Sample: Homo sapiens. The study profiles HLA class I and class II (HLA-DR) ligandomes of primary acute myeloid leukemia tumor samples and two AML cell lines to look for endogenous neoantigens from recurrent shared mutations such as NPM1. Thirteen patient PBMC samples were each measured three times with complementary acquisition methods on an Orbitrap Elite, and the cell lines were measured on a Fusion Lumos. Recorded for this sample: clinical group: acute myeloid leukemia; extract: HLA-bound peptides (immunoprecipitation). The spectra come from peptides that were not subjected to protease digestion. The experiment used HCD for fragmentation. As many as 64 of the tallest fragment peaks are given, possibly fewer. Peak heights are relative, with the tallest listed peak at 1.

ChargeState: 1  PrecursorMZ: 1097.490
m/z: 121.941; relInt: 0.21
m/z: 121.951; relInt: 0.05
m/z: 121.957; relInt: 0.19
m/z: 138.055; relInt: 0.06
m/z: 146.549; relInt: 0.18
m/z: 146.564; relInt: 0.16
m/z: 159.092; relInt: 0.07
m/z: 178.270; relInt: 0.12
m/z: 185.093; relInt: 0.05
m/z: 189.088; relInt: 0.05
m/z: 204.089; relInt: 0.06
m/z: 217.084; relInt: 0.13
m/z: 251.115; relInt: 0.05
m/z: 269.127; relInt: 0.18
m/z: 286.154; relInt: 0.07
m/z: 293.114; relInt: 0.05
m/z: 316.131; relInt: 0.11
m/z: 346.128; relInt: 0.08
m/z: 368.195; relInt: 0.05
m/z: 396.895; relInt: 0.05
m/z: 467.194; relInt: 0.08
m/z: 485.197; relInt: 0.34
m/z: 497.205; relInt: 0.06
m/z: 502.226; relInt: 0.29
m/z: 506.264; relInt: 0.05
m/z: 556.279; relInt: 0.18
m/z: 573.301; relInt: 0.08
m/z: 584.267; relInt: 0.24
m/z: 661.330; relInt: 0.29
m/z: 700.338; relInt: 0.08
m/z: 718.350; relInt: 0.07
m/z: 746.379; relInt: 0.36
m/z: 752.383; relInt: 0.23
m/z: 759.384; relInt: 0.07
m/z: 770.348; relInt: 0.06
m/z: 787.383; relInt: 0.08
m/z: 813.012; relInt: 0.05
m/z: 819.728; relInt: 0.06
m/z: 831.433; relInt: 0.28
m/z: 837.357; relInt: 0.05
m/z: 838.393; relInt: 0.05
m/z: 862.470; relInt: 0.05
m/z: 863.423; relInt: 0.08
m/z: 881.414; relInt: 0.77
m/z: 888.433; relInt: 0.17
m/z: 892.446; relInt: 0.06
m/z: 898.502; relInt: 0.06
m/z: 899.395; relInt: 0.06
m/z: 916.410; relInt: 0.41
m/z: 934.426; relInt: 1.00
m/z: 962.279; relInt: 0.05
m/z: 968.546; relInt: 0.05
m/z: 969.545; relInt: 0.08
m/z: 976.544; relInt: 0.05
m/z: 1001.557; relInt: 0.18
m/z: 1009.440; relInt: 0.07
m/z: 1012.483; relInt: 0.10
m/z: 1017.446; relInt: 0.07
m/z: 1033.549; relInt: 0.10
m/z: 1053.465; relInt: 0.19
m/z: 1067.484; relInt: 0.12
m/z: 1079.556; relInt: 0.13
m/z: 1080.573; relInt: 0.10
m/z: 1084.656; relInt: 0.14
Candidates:
  SEERVWEY: very high
Elemental formula: C49H68N12O17
From protein: Vacuolar protein sorting-associated protein 18 homolog (VPS18, Q9P253)
Location: 307-314
Organism: Homo sapiens
Measured neutral mass: 1096.483 Da
Peak labels: {"y6": 881.414, "b7": 916.410, "b4-NH3": 485.197, "b4": 502.226, "b5-NH3": 584.267, "y5": 752.383, "a7": 888.433, "b2": 217.084, "b3": 346.128, "b6": 787.383, "y6-H2O": 863.423, "a6": 759.384, "imm(W)": 159.092, "b7-NH3": 899.395, "y3": 497.205, "b6-NH3": 770.348, "y2-H2O": 293.114, "a2": 189.088}